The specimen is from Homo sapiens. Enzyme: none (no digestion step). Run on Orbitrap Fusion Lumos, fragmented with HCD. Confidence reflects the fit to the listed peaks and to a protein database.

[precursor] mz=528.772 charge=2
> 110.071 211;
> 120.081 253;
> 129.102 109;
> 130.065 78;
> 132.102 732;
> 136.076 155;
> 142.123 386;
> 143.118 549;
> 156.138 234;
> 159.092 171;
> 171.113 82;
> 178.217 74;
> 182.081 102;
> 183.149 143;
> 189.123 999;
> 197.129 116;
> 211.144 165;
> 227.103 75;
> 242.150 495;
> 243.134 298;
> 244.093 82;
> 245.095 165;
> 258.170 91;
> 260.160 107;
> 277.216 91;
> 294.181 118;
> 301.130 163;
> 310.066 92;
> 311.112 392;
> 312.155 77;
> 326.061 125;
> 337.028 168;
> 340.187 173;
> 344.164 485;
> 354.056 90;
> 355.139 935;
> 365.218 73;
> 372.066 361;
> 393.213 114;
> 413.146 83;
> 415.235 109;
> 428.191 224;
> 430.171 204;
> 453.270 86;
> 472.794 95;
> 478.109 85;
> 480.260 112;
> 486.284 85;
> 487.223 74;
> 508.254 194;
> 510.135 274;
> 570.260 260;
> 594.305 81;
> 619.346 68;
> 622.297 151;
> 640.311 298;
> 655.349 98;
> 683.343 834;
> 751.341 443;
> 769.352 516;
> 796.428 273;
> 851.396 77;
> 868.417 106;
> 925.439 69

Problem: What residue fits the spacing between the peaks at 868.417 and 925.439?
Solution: Gap of 57.022 observed, consistent with residue mass 57.021 for glycine (G).

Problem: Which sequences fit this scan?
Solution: EPIWNEVGL
Conf.: 99%

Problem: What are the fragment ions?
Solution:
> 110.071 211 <?>;
> 120.081 253 <?>;
> 129.102 109 <?>;
> 130.065 78 <?>;
> 132.102 732 <y1>;
> 136.076 155 <?>;
> 142.123 386 <?>;
> 143.118 549 <?>;
> 156.138 234 <?>;
> 159.092 171 <imm(W)>;
> 171.113 82 <y2-H2O>;
> 178.217 74 <?>;
> 182.081 102 <?>;
> 183.149 143 <?>;
> 189.123 999 <y2>;
> 197.129 116 <?>;
> 211.144 165 <?>;
> 227.103 75 <b2>;
> 242.150 495 <?>;
> 243.134 298 <?>;
> 244.093 82 <?>;
> 245.095 165 <?>;
> 258.170 91 <?>;
> 260.160 107 <?>;
> 277.216 91 <?>;
> 294.181 118 <?>;
> 301.130 163 <?>;
> 310.066 92 <?>;
> 311.112 392 <?>;
> 312.155 77 <?>;
> 326.061 125 <?>;
> 337.028 168 <?>;
> 340.187 173 <b3>;
> 344.164 485 <?>;
> 354.056 90 <?>;
> 355.139 935 <?>;
> 365.218 73 <?>;
> 372.066 361 <?>;
> 393.213 114 <?>;
> 413.146 83 <?>;
> 415.235 109 <?>;
> 428.191 224 <?>;
> 430.171 204 <internal WNE>;
> 453.270 86 <?>;
> 472.794 95 <?>;
> 478.109 85 <?>;
> 480.260 112 <?>;
> 486.284 85 <?>;
> 487.223 74 <?>;
> 508.254 194 <b4-H2O>;
> 510.135 274 <?>;
> 570.260 260 <?>;
> 594.305 81 <?>;
> 619.346 68 <?>;
> 622.297 151 <b5-H2O>;
> 640.311 298 <b5>;
> 655.349 98 <?>;
> 683.343 834 <?>;
> 751.341 443 <b6-H2O>;
> 769.352 516 <b6>;
> 796.428 273 <?>;
> 851.396 77 <b7-NH3>;
> 868.417 106 <b7>;
> 925.439 69 <b8>

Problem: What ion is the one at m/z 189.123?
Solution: The signal at m/z 189.123 is annotated y2: the last 2 residues (GL), charge 1+.

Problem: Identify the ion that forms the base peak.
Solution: m/z 189.123, ion y2, the last 2 residues (GL), charge 1+.